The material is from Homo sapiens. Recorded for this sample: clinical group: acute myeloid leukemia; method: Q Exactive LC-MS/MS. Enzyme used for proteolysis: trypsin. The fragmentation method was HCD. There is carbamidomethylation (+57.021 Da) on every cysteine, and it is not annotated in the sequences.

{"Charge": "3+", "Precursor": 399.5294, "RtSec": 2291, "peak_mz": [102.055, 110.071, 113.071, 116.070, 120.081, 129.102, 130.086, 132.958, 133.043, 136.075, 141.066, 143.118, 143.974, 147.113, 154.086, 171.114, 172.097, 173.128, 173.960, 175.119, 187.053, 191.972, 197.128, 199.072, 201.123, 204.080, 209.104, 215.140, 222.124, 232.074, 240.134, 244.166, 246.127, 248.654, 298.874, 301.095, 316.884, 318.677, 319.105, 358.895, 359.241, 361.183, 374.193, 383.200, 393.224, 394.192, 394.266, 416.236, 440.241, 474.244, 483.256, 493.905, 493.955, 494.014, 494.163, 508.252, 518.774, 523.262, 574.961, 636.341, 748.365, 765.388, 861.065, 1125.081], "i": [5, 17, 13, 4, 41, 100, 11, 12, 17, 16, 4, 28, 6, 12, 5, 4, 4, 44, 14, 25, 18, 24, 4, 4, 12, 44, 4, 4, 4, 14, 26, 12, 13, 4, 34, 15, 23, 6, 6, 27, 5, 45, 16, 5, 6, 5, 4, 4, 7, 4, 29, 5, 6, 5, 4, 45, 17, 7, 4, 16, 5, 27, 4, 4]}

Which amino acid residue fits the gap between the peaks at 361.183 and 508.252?
Delta = 147.069; match: phenylalanine (F) (residue mass 147.068).

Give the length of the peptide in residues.
It contains 10 residues.

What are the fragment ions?
- 508.252: y4
- 361.183: y3
- 204.080: a2
- 120.081: immonium F
- 483.256: y8^2
- 765.388: y6
- 175.119: y1
- 133.043: a1
- 518.774: y9^2
- 636.341: y5
- 374.193: y6-H2O^2
- 301.095: b3-H2O
- 232.074: b2
- 319.105: b3
- 318.677: y5^2
- 383.200: y6^2
- 102.055: immonium E
- 748.365: y6-NH3

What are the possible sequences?
  CASLQ[+0.9840]KFGER	almost certain, 99%

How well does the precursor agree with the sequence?
The theoretical value, m/z 399.5291, yields a relative error of +0.7 ppm.

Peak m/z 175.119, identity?
For m/z 175.119, the assignment is y1: the last residue (R), charge 1+.

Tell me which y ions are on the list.
y1, y3, y4, y5, y6, y8 and y9.

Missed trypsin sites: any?
n = 1; after K6.